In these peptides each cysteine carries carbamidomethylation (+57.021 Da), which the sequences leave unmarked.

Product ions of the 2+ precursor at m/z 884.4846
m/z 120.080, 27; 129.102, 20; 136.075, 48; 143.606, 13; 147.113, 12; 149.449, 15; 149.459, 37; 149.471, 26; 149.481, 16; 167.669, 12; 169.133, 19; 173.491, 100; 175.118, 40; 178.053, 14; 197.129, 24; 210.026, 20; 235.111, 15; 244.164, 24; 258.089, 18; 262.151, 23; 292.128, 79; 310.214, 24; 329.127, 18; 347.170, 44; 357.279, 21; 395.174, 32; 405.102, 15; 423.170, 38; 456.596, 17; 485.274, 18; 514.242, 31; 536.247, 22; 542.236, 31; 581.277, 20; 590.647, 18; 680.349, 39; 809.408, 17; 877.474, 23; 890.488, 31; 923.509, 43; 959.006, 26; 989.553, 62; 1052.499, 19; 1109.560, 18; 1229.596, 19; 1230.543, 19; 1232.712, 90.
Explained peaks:
mz,ion
147.113,y1 +K
244.164,y2 +P
923.509,y9
1232.712,y12 +PVL
235.111,b2 +SF
292.128,b3 +G
423.170,b4 +M
536.247,b5 +I
129.102,y1-H2O
395.174,a4
310.214,int(IPV)
347.170,int(AFAG)
120.080,immonium F
Proposed peptide: SFGMIPVLPAFAGHVPK - 90%
Calculated monoisotopic mass: 1766.9542 Da; Mass error: +0.3 ppm; Matched intensity: 35%; Cleavages seen: 7 of 16; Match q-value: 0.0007; Taxon: Mus musculus

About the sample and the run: The sample was sourced from Mus musculus. The protease used was trypsin. Run on Orbitrap Fusion Lumos, fragmented with HCD.